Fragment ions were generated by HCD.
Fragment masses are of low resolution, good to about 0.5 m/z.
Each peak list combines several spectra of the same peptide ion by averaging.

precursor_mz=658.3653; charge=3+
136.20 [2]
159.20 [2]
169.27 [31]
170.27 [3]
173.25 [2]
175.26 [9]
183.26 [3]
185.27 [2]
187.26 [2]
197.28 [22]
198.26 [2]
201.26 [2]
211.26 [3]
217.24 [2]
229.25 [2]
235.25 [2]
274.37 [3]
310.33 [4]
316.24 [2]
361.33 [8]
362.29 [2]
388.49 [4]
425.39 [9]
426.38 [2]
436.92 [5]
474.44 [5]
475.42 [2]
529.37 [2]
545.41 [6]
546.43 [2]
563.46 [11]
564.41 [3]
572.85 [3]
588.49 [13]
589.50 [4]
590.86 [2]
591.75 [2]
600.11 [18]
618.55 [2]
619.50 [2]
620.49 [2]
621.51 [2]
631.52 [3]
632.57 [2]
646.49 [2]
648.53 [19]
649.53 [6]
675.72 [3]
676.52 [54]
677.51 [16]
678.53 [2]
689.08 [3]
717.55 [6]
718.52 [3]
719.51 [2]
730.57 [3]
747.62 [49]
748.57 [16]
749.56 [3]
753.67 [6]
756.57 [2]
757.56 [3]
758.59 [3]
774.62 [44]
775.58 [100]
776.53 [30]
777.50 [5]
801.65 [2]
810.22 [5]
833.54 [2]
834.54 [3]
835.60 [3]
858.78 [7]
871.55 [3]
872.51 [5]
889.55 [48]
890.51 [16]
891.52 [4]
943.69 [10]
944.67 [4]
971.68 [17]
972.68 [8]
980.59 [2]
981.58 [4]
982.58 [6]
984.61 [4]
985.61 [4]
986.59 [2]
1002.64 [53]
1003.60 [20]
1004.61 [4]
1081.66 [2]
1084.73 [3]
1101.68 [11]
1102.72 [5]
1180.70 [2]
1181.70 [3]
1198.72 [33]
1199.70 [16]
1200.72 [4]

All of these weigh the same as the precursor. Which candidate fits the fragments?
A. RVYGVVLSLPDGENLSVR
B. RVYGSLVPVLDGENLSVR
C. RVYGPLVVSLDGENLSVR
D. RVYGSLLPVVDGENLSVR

It is B, RVYGSLVPVLDGENLSVR. The b and y ion matches total 14 for A, 23 for B, 17 for C and 17 for D.

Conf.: very strong
Peak annotations: 175.26 y1, 274.37 y2, 361.33 y3, 474.44 y4, 588.49 y5, 717.55 y6, 774.62 y7, 889.55 y8, 1002.64 y9, 1101.68 y10, 1198.72 y11, 600.11 y11^2, 563.46 b5, 676.52 b6, 775.58 b7, 971.68 b9, 1084.73 b10, 871.55 y8-18, 984.61 y9-18, 985.61 y9-17, 1180.70 y11-18, 545.41 b5-18, 648.53 a6, 943.69 a9, 136.20 immonium Y, 362.29 y3 iso1, 475.42 y4 iso1, 564.41 b5 iso1, 589.50 y5 iso1, 677.51 b6 iso1, 718.52 y6 iso1, 776.53 b7 iso1, 890.51 y8 iso1, 972.68 b9 iso1, 986.59 y9-17 iso1, 1003.60 y9 iso1, 1102.72 y10 iso1